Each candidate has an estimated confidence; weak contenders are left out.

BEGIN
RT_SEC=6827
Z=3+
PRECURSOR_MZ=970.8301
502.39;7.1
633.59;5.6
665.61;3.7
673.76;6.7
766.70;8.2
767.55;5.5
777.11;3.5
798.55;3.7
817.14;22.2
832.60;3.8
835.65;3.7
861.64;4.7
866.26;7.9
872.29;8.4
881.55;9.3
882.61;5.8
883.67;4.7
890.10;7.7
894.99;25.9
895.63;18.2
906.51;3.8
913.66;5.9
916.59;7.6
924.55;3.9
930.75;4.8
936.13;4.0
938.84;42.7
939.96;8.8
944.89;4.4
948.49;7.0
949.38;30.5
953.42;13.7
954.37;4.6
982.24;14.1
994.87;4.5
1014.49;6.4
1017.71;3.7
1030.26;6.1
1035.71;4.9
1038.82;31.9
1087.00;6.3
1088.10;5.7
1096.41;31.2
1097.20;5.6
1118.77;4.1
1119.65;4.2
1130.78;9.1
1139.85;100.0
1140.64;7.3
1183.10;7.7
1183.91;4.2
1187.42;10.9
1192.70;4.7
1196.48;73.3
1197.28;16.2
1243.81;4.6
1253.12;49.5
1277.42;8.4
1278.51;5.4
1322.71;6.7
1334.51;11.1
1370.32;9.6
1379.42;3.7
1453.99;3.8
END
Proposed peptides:
1) TAAYLLSDLSSGVTGENIHVDSGFHAIK[+8.0142] | 99%
Modifications: a heavy SILAC label on K28 | Calculated mass: 2909.4651 Da | Precursor mass error: +1.2 ppm | Share of listed intensity explained: 58% | Cleavages seen: 12 of 27 | Protein match: Enoyl-[acyl-carrier-protein] reductase [NADPH] (NWMN_0881, A0A0H3K7V7) | Taxon: Staphylococcus aureus | Neutral mass: 2909.468 Da | Order taken from the database: T1-A3, G12-V13, G15-I18, H19-K28
Annotated peaks:
mz,ion
1118.77,y10
766.70,y14²⁺
817.14,y15²⁺
894.99,y17²⁺
938.84,y18²⁺
982.24,y19²⁺
1038.82,y20²⁺
1096.41,y21²⁺
1139.85,y22²⁺
1196.48,y23²⁺
1253.12,y24²⁺
1334.51,y25²⁺
948.49,b9
1035.71,b10
1130.78,y22-H2O²⁺
1187.42,y23-H2O²⁺ or y23-NH3²⁺

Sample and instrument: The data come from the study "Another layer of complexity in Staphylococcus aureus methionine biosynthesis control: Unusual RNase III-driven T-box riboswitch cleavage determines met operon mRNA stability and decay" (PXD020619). Taxonomy: Staphylococcus aureus subsp. aureus str. Newman. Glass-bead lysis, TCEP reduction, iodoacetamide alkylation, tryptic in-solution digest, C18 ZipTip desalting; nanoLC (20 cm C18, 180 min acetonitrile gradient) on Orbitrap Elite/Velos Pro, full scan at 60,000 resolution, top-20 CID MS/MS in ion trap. Protein cleavage by trypsin. The method of fragmentation was CID. Fragments were measured at unit resolution, so match them within 0.5 m/z.